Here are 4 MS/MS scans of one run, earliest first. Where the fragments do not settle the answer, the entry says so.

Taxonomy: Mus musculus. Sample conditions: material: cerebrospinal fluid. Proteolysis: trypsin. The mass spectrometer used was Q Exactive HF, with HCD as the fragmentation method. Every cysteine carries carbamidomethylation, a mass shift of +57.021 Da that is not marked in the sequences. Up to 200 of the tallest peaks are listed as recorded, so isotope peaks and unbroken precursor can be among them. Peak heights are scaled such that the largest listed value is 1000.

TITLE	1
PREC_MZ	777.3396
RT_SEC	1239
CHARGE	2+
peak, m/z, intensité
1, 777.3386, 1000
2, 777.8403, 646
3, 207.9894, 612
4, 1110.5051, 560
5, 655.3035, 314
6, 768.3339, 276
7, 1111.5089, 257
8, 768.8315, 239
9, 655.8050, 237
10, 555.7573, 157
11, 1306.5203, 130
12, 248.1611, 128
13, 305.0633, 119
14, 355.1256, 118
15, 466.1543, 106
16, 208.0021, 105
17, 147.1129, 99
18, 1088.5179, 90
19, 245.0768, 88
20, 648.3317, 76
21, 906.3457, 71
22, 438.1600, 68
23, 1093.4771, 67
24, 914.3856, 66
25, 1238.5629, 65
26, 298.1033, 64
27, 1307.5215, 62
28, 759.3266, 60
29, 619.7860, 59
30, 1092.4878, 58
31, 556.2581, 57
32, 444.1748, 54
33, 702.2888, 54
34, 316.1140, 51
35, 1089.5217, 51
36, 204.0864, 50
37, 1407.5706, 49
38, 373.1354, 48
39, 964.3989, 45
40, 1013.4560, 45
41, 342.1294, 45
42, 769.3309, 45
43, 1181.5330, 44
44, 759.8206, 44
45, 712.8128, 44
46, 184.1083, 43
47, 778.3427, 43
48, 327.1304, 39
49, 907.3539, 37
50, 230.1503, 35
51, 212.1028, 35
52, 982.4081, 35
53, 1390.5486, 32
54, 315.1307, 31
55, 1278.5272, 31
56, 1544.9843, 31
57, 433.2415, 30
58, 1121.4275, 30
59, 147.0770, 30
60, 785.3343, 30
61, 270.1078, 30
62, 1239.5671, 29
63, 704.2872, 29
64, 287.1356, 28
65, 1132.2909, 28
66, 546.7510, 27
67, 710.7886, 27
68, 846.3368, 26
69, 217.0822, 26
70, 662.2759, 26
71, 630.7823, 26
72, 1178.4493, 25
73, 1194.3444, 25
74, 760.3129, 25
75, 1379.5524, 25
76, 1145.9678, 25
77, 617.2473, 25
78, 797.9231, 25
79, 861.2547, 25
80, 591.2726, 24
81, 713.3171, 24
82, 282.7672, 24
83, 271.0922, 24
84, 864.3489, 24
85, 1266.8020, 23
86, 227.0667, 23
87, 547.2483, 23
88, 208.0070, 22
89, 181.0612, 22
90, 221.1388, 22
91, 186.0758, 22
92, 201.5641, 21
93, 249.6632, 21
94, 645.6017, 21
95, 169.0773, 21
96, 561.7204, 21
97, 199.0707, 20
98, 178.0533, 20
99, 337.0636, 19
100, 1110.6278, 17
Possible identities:
* EDAGAPVEDSQGQTK and a sodium ion in place of a proton (+21.982 Da), position not fixed by the fragments | highly likely
Annotated peaks: parent++ at 777.3386 | parent++ isotope at 777.8403 | y10+ at 1110.5051 | y13++ at 655.3035 | parent-H2O++ at 768.3339 | y10+ isotope at 1111.5089 | parent-H2O++ isotope at 768.8315 | y13++ isotope at 655.8050 | y10++ at 555.7573 | b13+ at 1306.5203 | y2+ at 248.1611 | b4-H2O+ at 355.1256 | y1+ at 147.1129 | b2+ at 245.0768 | y6+ at 648.3317 | b9+ at 906.3457 | y10-NH3+ at 1093.4771 | y8+ at 914.3856 | y12+ at 1238.5629 | b3-H2O+ at 298.1033 | b13+ isotope at 1307.5215 | y12++ at 619.7860 | y10-H2O+ at 1092.4878 | y10++ isotope at 556.2581 | b5+ at 444.1748 | b3+ at 316.1140 | b14+ at 1407.5706 | b4+ at 373.1354 | y9+ at 1013.4560 | parent-H2O++ 2nd isotope at 769.3309 | y11+ at 1181.5330 | y14++ at 712.8128 | parent++ 2nd isotope at 778.3427 | b9+ isotope at 907.3539 | y2-H2O+ at 230.1503 | b14-NH3+ at 1390.5486 | DAGA internal at 315.1307 | a13+ at 1278.5272 | y4+ at 433.2415 | b11+ at 1121.4275 | y7+ at 785.3343 | y12+ isotope at 1239.5671 | GQT internal at 287.1356 | y10-H2O++ at 546.7510 | a2+ at 217.0822 | b12+ at 1178.4493 | y11++ at 591.2726 | y14++ isotope at 713.3171 | b2-H2O+ at 227.0667 | y10-H2O++ isotope at 547.2483

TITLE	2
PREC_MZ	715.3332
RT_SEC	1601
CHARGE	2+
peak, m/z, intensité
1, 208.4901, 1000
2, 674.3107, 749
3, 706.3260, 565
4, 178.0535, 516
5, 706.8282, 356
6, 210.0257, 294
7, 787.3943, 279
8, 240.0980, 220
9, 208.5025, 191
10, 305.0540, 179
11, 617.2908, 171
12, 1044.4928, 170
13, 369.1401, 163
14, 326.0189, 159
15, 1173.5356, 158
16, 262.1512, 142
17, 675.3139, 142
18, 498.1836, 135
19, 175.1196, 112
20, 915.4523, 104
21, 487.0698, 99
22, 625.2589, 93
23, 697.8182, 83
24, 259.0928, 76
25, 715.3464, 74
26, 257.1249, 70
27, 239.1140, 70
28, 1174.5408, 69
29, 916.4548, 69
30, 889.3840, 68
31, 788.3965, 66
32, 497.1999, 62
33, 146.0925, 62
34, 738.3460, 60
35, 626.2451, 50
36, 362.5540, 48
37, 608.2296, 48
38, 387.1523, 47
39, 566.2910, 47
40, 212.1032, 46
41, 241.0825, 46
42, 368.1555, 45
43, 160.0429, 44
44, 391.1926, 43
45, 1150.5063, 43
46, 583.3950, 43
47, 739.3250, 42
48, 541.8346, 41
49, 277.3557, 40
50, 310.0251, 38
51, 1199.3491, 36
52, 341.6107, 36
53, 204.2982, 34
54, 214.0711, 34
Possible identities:
* QQEEQLGPEESR | almost certain
Calculated mass: 1428.6481 Da
Intensity explained: 58%
Bonds covered: 9 of 11
Order taken from the database: P8-E9
Annotated peaks: y6+ at 674.3107 | parent-H2O++ at 706.3260 | parent-H2O++ isotope at 706.8282 | y7+ at 787.3943 | b2-NH3+ at 240.0980 | y5+ at 617.2908 | y9+ at 1044.4928 | b3-NH3+ at 369.1401 | y10+ at 1173.5356 | y2+ at 262.1512 | y6+ isotope at 675.3139 | b4-NH3+ at 498.1836 | y1+ at 175.1196 | y8+ at 915.4523 | b5-H2O+ at 625.2589 | EE internal at 259.0928 | b2+ at 257.1249 | b2-H2O+ at 239.1140 | y10+ isotope at 1174.5408 | y8+ isotope at 916.4548 | y7+ isotope at 788.3965 | b4-H2O+ at 497.1999 | b6-H2O+ at 738.3460 | b5-NH3+ at 626.2451 | QEE internal at 387.1523 | EE-H2O internal at 241.0825 | b3-H2O+ at 368.1555 | y3+ at 391.1926 | b10-H2O+ at 1150.5063 | b6-NH3+ at 739.3250

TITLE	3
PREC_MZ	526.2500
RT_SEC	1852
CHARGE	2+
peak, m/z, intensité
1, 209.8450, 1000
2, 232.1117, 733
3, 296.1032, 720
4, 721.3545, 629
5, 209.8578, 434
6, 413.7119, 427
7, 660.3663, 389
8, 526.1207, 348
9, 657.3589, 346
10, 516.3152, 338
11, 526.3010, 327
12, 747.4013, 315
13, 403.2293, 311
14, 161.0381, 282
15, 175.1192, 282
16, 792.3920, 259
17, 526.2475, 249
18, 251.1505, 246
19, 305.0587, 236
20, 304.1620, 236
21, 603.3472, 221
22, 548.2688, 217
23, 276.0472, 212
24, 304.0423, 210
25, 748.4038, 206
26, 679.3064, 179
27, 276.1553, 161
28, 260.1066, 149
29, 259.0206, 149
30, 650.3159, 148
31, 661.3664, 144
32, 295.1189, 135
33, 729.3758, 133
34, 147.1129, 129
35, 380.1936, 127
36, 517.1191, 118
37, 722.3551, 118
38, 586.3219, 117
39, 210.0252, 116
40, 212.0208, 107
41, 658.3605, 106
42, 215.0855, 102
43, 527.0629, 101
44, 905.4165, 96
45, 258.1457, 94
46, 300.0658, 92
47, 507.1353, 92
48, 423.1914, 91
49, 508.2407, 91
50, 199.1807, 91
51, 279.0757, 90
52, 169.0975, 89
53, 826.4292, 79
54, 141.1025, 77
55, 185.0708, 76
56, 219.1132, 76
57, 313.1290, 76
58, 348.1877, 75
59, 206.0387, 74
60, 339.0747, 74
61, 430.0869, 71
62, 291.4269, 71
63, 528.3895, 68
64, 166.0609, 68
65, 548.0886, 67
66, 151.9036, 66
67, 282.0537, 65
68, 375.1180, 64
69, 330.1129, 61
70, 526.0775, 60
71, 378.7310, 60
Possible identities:
* CVIMAENSK | more likely than not
Annotated peaks: a2+ at 232.1117 | y7+ at 792.3920 | parent++ at 526.2475 | y5+ at 548.2688 | y6+ at 679.3064 | b2+ at 260.1066 | y1+ at 147.1129 | y3+ at 348.1877

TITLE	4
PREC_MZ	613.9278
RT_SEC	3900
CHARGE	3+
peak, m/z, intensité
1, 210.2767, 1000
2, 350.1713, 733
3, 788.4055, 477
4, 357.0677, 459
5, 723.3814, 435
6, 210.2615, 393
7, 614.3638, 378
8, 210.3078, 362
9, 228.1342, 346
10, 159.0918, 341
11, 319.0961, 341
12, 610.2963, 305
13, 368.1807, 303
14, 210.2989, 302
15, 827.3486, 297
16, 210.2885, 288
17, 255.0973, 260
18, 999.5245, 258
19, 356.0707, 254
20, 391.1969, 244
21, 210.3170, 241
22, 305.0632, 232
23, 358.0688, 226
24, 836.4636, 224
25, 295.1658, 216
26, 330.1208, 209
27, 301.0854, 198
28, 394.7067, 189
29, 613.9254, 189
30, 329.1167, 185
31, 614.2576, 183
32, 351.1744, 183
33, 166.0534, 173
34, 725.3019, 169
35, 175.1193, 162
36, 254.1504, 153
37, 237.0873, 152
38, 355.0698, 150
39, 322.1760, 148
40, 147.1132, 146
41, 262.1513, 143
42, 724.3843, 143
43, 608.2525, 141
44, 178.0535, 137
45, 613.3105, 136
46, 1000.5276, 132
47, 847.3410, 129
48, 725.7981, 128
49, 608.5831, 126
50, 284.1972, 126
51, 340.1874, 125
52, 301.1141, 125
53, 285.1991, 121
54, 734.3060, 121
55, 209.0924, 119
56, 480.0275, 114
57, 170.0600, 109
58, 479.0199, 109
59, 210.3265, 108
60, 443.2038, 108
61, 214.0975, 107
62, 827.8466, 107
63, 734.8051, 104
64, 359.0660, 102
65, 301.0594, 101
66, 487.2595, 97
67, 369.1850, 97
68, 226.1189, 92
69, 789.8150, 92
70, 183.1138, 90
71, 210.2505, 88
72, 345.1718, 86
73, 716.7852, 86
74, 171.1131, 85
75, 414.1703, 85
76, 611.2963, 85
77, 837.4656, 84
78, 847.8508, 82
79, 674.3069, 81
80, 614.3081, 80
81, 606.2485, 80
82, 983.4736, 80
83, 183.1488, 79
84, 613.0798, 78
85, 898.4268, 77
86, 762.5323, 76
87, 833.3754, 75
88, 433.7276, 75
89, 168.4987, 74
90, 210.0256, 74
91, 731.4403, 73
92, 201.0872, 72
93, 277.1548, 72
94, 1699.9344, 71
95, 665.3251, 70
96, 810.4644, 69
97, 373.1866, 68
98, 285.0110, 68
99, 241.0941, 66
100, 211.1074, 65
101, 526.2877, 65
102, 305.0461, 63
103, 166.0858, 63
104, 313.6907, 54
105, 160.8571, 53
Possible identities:
* WWQQEEQLGPEESR and a calcium ion in place of two protons (+37.947 Da), position not fixed by the fragments | about even
Annotated peaks: imm W at 159.0918 | y13++ at 827.3486 | y3+ at 391.1969 | parent+++ at 613.9254 | parent+++ isotope at 614.2576 | y12-H2O++ at 725.3019 | y1+ at 175.1193 | y2+ at 262.1513 | parent-NH3+++ at 608.2525 | y12-H2O++ isotope at 725.7981 | parent-NH3+++ isotope at 608.5831 | y12++ at 734.3060 | y13++ isotope at 827.8466 | y12++ isotope at 734.8051 | a2+ at 345.1718 | y6+ at 674.3069 | y10++ at 606.2485 | y8-NH3+ at 898.4268 | y3-H2O+ at 373.1866